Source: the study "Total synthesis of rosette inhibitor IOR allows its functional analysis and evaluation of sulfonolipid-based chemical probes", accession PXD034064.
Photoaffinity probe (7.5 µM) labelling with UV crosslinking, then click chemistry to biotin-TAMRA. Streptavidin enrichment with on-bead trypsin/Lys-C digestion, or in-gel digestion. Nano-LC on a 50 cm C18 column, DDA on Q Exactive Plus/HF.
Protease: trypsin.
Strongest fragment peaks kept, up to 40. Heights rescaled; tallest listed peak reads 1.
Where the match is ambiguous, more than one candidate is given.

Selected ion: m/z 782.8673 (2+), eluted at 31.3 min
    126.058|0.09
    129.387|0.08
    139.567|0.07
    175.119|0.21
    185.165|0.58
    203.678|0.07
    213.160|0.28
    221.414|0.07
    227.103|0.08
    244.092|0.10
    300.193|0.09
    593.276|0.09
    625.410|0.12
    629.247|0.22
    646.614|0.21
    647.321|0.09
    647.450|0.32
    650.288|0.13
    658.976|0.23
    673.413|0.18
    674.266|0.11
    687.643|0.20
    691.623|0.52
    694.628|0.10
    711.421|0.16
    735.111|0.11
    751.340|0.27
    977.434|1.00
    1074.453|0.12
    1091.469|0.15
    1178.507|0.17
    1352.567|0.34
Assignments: 175.119: y1, 185.165: a2, 213.160: b2, 227.103: int(PE), 300.193: b3, 593.276: y5, 650.288: y6, 751.340: y7, 977.434: y9, 1074.453: y10-NH3, 1091.469: y10, 1178.507: y11, 1352.567: y13
Peptide call: VISSSNPETGGTMER
Probability correct: 99%
Close rivals: none found
Molecular formula: C62H105N19O26S
Calculated monoisotopic mass: 1563.7199 Da
Mass error: +0.1 ppm
Intensity explained: 53%
Bonds covered: 9 of 14
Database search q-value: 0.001
Protein match: NAD+ dependent glutamate dehydrogenase (PTSG_03508, F2U5T7)
Observed mass: 1563.720 Da
Stretches of unproven order: V1-I2, P7-E8, G11-E14